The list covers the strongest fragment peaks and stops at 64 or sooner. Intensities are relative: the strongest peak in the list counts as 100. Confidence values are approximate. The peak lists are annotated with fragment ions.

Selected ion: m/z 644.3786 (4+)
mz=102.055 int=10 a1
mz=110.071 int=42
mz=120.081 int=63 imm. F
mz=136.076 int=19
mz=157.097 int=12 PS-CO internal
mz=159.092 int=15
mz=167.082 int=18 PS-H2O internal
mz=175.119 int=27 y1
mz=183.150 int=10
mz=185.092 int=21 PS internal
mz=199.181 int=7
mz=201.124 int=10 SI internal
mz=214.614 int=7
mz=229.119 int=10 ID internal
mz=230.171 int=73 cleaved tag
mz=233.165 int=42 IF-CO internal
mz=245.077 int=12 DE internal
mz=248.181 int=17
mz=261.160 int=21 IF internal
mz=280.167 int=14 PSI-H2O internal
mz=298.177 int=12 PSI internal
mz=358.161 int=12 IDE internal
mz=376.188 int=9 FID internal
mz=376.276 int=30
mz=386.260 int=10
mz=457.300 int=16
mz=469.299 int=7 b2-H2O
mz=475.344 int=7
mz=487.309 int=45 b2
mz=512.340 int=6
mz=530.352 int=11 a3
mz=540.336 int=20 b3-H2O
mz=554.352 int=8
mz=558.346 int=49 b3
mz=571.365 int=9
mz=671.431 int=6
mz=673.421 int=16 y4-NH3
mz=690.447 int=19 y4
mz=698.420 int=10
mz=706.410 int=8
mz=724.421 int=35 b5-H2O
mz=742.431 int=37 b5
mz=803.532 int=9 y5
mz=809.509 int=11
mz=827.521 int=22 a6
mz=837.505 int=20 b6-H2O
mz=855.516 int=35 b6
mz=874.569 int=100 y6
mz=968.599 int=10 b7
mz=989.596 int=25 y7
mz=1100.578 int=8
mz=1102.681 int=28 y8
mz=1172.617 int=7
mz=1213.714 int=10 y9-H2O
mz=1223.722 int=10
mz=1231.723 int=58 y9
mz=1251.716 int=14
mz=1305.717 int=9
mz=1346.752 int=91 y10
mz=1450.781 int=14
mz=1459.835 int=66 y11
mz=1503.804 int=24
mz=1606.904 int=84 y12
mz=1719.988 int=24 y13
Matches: {"EK[+229.1629]APSIIFIDELDAIGTK[+229.1629]R": "98%"}
Chemical formula: C111[13C]8H198N26[15N]2O34 | Calculated monoisotopic mass: 2573.4834 Da | Mass error: +0.7 ppm | Cleavages seen: 14 of 18 | Protein: 26S proteasome regulatory subunit 6A (PSMC3, P17980) | Residues: 277-295 | Neutral mass: 2573.485 Da

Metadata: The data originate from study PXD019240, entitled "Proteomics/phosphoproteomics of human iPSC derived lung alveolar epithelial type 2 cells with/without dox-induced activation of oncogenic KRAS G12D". The sample was sourced from Homo sapiens. Experimental condition: strain: iPSC line with NKX2-1 GFP and SFTPC tdTomato reporters; material: iPSC-derived alveolar epithelial type 2 cells; genotype: doxycycline-inducible KRAS G12D in AAVS1; extract: whole proteome; tmt mix: doxycycline vs vehicle. Proteolysis: trypsin. Spectra were acquired on Q Exactive HF-X. Where isotope peaks gave a fragment's charge, it was converted to its singly charged m/z.